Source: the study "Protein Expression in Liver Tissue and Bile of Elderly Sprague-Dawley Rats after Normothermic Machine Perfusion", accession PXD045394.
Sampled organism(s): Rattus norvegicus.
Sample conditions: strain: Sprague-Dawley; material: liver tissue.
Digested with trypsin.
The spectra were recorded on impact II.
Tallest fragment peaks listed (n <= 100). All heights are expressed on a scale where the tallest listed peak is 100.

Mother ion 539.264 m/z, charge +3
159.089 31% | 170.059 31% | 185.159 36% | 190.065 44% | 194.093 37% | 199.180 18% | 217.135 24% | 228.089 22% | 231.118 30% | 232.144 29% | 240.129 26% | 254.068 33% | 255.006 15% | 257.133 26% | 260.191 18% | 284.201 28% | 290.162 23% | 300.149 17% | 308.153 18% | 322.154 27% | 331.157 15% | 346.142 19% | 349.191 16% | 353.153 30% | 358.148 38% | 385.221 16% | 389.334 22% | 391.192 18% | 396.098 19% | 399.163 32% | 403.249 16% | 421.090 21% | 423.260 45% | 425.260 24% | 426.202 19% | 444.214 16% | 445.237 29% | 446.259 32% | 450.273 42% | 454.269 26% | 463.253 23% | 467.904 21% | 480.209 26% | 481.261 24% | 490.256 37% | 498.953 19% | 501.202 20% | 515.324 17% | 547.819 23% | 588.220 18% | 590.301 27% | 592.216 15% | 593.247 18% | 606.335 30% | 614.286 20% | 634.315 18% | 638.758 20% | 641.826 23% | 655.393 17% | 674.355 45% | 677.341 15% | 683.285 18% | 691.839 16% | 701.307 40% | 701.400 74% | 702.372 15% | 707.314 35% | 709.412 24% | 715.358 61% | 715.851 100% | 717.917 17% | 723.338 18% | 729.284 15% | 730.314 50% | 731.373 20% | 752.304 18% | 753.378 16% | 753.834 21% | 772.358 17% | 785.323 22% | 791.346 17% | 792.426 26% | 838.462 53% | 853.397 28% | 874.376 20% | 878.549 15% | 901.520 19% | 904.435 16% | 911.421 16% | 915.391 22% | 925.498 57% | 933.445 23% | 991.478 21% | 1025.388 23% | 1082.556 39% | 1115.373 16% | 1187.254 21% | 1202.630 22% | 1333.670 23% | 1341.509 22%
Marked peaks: 515.324: y(4) | 701.400: y(5) +W | 838.462: y(6) +H | 925.498: y(7) +S | 463.253: y(7)(2+) | 715.358: y(11)(2+) | 915.391: b(7) | 385.221: y(3)-NH3 | 159.089: imm. W
Putative peptide: WPMEFSHWLNLR
Assignment confidence: 0.75
Precursor neutral mass: 1614.770 Da